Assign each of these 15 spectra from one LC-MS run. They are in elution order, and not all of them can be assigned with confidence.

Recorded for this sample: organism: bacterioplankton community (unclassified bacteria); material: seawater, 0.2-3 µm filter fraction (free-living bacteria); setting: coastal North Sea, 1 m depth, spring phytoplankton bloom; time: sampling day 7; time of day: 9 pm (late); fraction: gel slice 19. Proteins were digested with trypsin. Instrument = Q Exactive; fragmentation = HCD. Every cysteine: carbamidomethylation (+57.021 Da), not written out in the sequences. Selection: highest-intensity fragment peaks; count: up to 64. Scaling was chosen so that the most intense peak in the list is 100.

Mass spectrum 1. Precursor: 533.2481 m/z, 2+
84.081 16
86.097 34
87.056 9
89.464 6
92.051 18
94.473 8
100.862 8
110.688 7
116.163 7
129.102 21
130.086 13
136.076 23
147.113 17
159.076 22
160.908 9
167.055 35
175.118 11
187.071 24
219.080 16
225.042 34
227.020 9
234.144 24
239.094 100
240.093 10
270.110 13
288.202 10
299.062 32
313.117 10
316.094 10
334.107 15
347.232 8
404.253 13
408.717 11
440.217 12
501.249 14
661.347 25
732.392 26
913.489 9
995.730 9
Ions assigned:
| m/z | ion |
|---|---|
| 147.113 | y1 |
| 234.144 | y2 |
| 347.232 | y3 |
| 404.253 | y4 |
| 661.347 | y7 |
| 732.392 | y8 |
| 440.217 | y9(2+) |
| 187.071 | b2 |
| 334.107 | b3 |
| 129.102 | y1-H2O |
| 130.086 | y1-NH3 |
| 270.110 | b3-CH4SO |
| 316.094 | b3-H2O |
| 159.076 | a2 |
| 501.249 | prec-CH4SO(2+) |
| 84.081 | immonium K-NH3 |
| 86.097 | immonium L/I |
Candidates:
1) DAM[+15.9949]AADAGISK 90%
2) EGM[+15.9949]EAANISK 5%
Elemental formula: C42H72N12O18S | Precursor error: +0.8 ppm | Neutral mass: 1064.482 Da

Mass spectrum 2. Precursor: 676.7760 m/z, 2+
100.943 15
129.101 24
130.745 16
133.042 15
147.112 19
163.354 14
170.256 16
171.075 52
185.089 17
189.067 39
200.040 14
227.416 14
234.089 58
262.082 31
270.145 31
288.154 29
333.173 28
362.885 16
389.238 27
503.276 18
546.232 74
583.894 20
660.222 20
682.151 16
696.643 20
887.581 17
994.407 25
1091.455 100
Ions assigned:
| m/z | ion |
|---|---|
| 147.112 | y1 |
| 333.173 | y3 |
| 503.276 | y5 |
| 994.407 | y9 |
| 1091.455 | y10 |
| 546.232 | y10(2+) |
| 262.082 | b2 |
| 129.101 | y1-H2O |
| 133.042 | a1 |
| 234.089 | a2 |
| 660.222 | int PDDCTA |
Candidates:
1) CTPDDCTAVADK 90%
Elemental formula: C52H85N15O23S2 | Precursor error: -0.7 ppm | Neutral mass: 1351.537 Da

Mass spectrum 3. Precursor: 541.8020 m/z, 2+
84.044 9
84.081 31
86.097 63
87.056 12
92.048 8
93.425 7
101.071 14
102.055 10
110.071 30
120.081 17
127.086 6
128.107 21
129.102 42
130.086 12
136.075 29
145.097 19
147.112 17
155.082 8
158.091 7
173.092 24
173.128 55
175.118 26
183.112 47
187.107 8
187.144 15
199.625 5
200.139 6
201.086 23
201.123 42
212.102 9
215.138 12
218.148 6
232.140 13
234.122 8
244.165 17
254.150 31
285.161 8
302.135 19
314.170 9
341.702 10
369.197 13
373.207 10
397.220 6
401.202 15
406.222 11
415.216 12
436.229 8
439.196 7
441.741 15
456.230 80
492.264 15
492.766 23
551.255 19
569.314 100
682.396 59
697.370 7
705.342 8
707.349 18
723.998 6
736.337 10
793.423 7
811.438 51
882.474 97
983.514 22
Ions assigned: -
Candidates: no confident match
Neutral mass: 1081.589 Da

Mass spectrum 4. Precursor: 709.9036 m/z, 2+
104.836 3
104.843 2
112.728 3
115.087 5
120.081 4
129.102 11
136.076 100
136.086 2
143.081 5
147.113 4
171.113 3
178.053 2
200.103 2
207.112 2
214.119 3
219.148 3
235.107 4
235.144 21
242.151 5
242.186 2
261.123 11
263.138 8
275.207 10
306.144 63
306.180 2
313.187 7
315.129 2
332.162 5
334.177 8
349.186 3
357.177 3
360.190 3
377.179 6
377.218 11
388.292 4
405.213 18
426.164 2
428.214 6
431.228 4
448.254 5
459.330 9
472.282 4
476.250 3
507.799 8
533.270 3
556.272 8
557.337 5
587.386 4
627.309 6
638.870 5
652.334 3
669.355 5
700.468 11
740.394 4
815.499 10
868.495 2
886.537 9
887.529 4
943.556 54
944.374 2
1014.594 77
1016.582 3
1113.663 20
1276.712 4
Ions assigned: -
Candidates: no reliable match
Neutral mass: 1417.793 Da

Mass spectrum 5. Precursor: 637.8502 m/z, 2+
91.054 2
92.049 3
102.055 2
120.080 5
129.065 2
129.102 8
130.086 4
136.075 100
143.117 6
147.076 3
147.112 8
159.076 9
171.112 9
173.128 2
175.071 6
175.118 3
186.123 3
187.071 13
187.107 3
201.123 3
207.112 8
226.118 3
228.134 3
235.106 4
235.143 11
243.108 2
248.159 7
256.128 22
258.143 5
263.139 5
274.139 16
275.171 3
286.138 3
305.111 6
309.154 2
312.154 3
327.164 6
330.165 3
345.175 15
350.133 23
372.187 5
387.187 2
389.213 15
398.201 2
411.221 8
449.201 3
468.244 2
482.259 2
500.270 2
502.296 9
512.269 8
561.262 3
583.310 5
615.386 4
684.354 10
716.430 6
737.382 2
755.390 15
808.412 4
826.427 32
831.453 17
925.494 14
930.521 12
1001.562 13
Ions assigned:
| m/z | ion |
|---|---|
| 147.112 | y1 |
| 275.171 | y2 |
| 389.213 | y3 |
| 502.296 | y4 |
| 615.386 | y5 |
| 716.430 | y6 |
| 831.453 | y7 |
| 129.102 | y1-H2O |
| 130.086 | y1-NH3 |
| 258.143 | y2-NH3 |
| 372.187 | y3-NH3 |
| 755.390 | b8-H2O |
Candidates:
1) TAVATDTIINQK 99%
Elemental formula: C54H95N15O20 | Precursor error: -1.5 ppm | Neutral mass: 1273.686 Da

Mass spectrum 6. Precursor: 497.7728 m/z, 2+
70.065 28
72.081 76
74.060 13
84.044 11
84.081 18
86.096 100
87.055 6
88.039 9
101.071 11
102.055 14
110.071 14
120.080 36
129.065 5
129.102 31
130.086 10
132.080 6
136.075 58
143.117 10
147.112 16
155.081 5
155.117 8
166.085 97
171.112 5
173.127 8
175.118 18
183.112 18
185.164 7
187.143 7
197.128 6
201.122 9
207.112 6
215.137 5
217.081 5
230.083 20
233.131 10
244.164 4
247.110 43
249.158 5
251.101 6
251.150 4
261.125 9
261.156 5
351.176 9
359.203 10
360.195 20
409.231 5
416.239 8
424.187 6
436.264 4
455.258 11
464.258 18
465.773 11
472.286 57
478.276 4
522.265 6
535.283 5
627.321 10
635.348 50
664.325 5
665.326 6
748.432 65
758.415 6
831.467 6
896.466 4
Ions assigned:
| m/z | ion |
|---|---|
| 472.286 | y4 |
| 635.348 | y5 |
| 748.432 | y6 |
| 247.110 | b2 |
| 360.195 | b3 |
| 455.258 | y4-NH3 |
| 831.467 | y7-CH4SO |
| 183.112 | b2-CH4SO |
| 465.773 | prec-CH4SO(2+) |
| 233.131 | int M[+15.9949]L-CO |
| 261.125 | int M[+15.9949]L |
| 424.187 | int M[+15.9949]LY |
| 70.065 | immonium P |
| 72.081 | immonium V |
| 86.096 | immonium L/I |
| 136.075 | immonium Y |
Candidates:
1) VM[+15.9949]LYPSR[+14.0157]V 35%
Neutral mass: 993.531 Da

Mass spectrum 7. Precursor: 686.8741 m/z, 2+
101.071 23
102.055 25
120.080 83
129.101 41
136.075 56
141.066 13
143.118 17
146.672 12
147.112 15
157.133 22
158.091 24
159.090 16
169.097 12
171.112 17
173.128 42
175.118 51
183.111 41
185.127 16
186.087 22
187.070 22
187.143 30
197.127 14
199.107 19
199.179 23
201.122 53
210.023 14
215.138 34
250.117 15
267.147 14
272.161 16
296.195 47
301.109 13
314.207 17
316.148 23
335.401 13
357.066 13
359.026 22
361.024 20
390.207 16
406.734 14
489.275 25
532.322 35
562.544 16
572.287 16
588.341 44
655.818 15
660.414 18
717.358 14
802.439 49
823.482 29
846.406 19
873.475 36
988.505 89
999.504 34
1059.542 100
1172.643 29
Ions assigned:
| m/z | ion |
|---|---|
| 390.207 | y4 |
| 489.275 | y5 |
| 588.341 | y6 |
| 802.439 | y8 |
| 873.475 | y9 |
| 988.505 | y10 |
| 1059.542 | y11 |
| 201.122 | b2 |
| 314.207 | b3 |
| 183.111 | b2-H2O |
| 296.195 | b3-H2O |
| 173.128 | a2 |
Candidates:
1) VTIADADVVVSGGR[+14.0157] 70%
Neutral mass: 1371.734 Da

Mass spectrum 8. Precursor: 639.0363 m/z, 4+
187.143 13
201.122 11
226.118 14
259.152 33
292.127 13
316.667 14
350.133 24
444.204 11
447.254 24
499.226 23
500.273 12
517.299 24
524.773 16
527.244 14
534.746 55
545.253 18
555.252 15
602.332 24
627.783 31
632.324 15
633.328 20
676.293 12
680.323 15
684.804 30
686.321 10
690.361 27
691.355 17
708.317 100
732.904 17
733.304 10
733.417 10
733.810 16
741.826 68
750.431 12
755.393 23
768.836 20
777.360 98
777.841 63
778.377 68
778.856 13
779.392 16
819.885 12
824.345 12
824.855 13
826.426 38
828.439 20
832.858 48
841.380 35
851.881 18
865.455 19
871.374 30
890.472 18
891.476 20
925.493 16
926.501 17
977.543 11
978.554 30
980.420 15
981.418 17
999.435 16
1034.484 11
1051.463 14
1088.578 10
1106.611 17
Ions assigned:
| m/z | ion |
|---|---|
| 517.299 | y3 |
| 259.152 | y3(2+) |
| 632.324 | y4 |
| 316.667 | y4(2+) |
| 499.226 | y7(2+) |
| 534.746 | y8(2+) |
| 627.783 | y9(2+) |
| 684.804 | y10(2+) |
| 741.826 | y11(2+) |
| 841.380 | y13(2+) |
| 444.204 | b4 |
| 545.253 | b5 |
| 708.317 | b6 |
| 871.374 | b7 |
| 999.435 | b8 |
| 500.273 | y3-NH3 |
| 980.420 | y7-NH3 |
| 1051.463 | y8-NH3 |
| 676.293 | y10-NH3(2+) |
| 733.304 | y11-NH3(2+) |
| 768.836 | y12-NH3(2+) |
| 832.858 | y13-NH3(2+) |
| 527.244 | b5-H2O |
| 981.418 | b8-H2O |
| 733.810 | b12-H2O(2+) |
| 680.323 | a6 |
| 292.127 | int YQ |
| 633.328 | y4+i |
Candidates:
1) KAEDTYYQANNWASYDDWRR selected as M+1 99%
Elemental formula: C113H154N32O37 | Neutral mass: 2552.116 Da (M+1 peak)

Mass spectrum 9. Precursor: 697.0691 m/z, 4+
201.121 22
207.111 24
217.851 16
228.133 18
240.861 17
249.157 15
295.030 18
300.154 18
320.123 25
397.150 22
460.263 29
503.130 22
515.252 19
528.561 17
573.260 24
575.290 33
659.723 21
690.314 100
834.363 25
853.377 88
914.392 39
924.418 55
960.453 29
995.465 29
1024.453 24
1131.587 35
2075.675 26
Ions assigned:
| m/z | ion |
|---|---|
| 460.263 | y3 |
| 575.290 | y4 |
| 690.314 | y5 |
| 853.377 | y6 |
| 924.418 | y7 |
| 995.465 | y8 |
| 573.260 | b5-NH3 |
Candidates:
1) QLYNASADTYYKANDAAAYDDWVR selected as M+1 90%
Elemental formula: C124H174N32O42 | Neutral mass: 2784.247 Da (M+1 peak)

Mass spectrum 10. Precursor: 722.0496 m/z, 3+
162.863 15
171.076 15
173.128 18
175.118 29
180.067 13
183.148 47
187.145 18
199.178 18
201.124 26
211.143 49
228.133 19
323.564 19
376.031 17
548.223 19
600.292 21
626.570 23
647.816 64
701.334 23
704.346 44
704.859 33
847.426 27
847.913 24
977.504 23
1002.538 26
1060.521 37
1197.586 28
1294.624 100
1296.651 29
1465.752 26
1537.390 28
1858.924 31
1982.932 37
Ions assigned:
| m/z | ion |
|---|---|
| 175.118 | y1 |
| 704.346 | y6 |
| 1060.521 | y9 |
| 1197.586 | y10 |
| 1294.624 | y11 |
| 647.816 | y11(2+) |
| 847.426 | y16(2+) |
| 977.504 | y18(2+) |
| 211.143 | b2 |
| 183.148 | a2 |
| 228.133 | int QV |
Candidates:
1) LPLFSAAGLPHNEIAAQVCR 90%
Elemental formula: C96H154N28O27S | Precursor error: +0.5 ppm | Neutral mass: 2163.127 Da

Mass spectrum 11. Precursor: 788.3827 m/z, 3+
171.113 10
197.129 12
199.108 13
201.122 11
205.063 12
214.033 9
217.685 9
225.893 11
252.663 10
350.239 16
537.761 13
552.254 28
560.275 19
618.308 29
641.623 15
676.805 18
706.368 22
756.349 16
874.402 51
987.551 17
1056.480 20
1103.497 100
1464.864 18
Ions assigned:
| m/z | ion |
|---|---|
| 618.308 | y6 |
| 1103.497 | y10 |
| 552.254 | y10(2+) |
| 205.063 | b2 |
| 560.275 | b5 |
| 874.402 | b8 |
| 201.122 | y2-NH3 |
| 171.113 | int LG |
Candidates:
1) M[+15.9949]GELLGQEVTLAPDCIGDEVAK selected as M+2 60%
Neutral mass: 2362.126 Da (M+2 peak)

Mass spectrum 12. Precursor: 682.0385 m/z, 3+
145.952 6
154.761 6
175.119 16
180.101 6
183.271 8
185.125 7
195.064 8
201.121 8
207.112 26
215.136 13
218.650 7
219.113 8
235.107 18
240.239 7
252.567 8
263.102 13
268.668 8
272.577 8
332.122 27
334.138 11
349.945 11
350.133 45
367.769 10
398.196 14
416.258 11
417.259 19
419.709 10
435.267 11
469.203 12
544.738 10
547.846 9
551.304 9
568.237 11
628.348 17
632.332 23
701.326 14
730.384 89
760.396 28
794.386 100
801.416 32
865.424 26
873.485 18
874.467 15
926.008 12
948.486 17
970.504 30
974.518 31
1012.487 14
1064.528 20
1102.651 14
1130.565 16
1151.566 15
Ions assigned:
| m/z | ion |
|---|---|
| 175.119 | y1 |
| 416.258 | y4 |
| 632.332 | y6 |
| 760.396 | y7 |
| 873.485 | y8 |
| 974.518 | y9 |
| 417.259 | b3 |
| 628.348 | b5 |
| 970.504 | b8 |
Candidates:
1) RFLPNLNDVTLQSEALGR selected as M+1 99%
Elemental formula: C89H147N27O28 | Neutral mass: 2043.094 Da (M+1 peak)

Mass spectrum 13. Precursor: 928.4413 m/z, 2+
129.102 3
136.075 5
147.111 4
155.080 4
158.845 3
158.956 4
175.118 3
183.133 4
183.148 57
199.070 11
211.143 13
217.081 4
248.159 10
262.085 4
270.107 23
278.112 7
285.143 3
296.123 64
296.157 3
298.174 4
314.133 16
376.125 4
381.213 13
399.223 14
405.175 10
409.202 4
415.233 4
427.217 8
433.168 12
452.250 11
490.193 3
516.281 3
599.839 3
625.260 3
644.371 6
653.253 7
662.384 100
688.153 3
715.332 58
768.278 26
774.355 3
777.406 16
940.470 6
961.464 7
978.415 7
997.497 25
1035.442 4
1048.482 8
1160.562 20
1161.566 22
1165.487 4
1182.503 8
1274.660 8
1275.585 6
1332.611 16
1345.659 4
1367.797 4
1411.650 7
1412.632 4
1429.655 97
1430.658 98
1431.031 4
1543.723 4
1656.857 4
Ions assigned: -
Candidates: no confident match
Neutral mass: 1854.868 Da

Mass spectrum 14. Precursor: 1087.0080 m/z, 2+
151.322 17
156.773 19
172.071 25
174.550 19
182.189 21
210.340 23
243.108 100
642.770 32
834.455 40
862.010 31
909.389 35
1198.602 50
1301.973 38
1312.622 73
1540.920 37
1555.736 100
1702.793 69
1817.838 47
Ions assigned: -
Candidates: no peptide assigned
Neutral mass: 2172.001 Da

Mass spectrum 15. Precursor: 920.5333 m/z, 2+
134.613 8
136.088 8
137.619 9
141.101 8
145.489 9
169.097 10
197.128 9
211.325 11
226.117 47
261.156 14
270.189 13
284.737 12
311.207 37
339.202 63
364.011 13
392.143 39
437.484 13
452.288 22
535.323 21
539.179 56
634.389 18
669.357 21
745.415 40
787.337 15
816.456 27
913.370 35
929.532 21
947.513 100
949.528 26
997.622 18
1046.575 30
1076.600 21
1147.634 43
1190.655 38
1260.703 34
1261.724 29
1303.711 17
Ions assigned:
| m/z | ion |
|---|---|
| 261.156 | y2 |
| 947.513 | y8 |
| 1046.575 | y9 |
| 1147.634 | y10 |
| 1260.703 | y11 |
| 339.202 | b4 |
| 311.207 | a4 |
| 226.117 | int PAG |
| 452.288 | int PAGLI |
Candidates:
1) AAVPAGLITVPFLESINK 85%
Elemental formula: C86H142N20O24 | Precursor error: +0.8 ppm | Neutral mass: 1839.052 Da